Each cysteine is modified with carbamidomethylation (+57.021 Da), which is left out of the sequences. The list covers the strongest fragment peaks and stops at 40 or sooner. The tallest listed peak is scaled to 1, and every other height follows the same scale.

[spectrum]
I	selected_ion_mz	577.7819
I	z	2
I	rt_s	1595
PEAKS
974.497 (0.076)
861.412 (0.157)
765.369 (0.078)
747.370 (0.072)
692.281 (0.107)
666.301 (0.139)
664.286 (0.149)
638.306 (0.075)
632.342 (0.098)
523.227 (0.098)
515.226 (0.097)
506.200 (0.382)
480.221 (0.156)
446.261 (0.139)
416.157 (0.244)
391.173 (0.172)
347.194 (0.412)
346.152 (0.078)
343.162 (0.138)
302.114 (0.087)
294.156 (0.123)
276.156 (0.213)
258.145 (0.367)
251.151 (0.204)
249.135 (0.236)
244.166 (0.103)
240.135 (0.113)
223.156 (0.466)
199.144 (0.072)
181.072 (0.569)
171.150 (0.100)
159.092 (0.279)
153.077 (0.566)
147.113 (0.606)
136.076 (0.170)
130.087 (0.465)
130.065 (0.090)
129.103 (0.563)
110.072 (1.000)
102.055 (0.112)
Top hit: (+43.01)-HINDWVAEK
Conf.: almost certain, 99%
Lower-ranked matches: none
Calculated monoisotopic mass: 1153.5516 Da
Organism: Homo sapiens
Neutral mass: 1153.549 Da
Stretches of unproven order: none
Labelled peaks: {"147.113": "y1 +K", "276.156": "y2 +E", "347.194": "y3 +A", "446.261": "y4 +V", "632.342": "y5 +W", "747.370": "y6 +D", "861.412": "y7 +N", "974.497": "y8 +I", "181.072": "b1 +(+43.01)-H", "294.156": "b2 +I", "523.227": "b4 +ND", "129.103": "y1-H2O", "130.087": "y1-NH3", "258.145": "y2-H2O", "391.173": "b3-NH3", "506.200": "b4-NH3", "692.281": "b5-NH3", "346.152": "b5-H2O(2+)", "153.077": "a1", "302.114": "DW internal", "343.162": "IND internal", "416.157": "NDW internal", "515.226": "NDWV internal", "102.055": "imm(E)", "110.072": "imm(H)", "159.092": "imm(W)"}

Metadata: Species: Homo sapiens. Experimental condition: clinical group: histologically normal; time: adult; material: monocytes; extract: basic reversed-phase peptide fractionation; method: basic reversed-phase fractionation, LTQ Orbitrap Velos; fraction: 18. Proteins were subjected to digestion with trypsin. Fragmentation was carried out by HCD.